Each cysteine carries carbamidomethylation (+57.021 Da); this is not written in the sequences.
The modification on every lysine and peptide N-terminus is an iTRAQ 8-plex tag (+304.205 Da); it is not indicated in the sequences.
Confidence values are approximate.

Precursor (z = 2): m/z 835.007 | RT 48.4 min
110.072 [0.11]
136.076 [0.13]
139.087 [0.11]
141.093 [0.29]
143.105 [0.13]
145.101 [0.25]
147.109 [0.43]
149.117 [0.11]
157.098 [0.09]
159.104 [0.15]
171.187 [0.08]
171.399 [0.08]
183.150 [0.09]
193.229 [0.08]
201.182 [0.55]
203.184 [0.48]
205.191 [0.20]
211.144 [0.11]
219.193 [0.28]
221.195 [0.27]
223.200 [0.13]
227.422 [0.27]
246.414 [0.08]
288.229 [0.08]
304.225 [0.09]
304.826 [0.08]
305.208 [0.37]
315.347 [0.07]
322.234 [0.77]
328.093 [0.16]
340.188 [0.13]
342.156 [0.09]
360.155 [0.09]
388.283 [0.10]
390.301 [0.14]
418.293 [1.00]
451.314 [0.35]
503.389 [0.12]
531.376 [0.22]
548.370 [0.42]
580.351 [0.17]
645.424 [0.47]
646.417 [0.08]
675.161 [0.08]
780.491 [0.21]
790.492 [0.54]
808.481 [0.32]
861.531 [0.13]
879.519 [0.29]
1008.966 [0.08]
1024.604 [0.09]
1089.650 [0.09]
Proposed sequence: LLNYAPLEK
Assignment confidence: 99%
Also possible: nothing close
Modified residues: only the fixed ones | Elemental formula: C64[13C]14H129N17[15N]2O20 | Share of listed intensity explained: 40% | Cleavages seen: 7 of 8 | Order taken from the database: P6-L7
Marked peaks: 451.314 = y(1), 580.351 = y(2), 790.492 = y(4), 861.531 = y(5), 418.293 = b(1), 531.376 = b(2), 645.424 = b(3), 808.481 = b(4), 879.519 = b(5), 1089.650 = b(7), 390.301 = a(1), 503.389 = a(2), 780.491 = a(4), 136.076 = imm(Y), 305.208 = whole tag

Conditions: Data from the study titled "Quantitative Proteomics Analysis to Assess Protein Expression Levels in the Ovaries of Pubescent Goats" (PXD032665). Sample origin: Capra hircus. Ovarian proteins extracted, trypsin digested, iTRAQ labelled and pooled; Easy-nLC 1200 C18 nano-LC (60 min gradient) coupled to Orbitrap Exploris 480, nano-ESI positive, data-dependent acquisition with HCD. Conditions of this sample: strain: Anhui white goat; material: ovary; itraq mix: prepubertal and pubertal ovaries. Proteolytic enzyme: trypsin.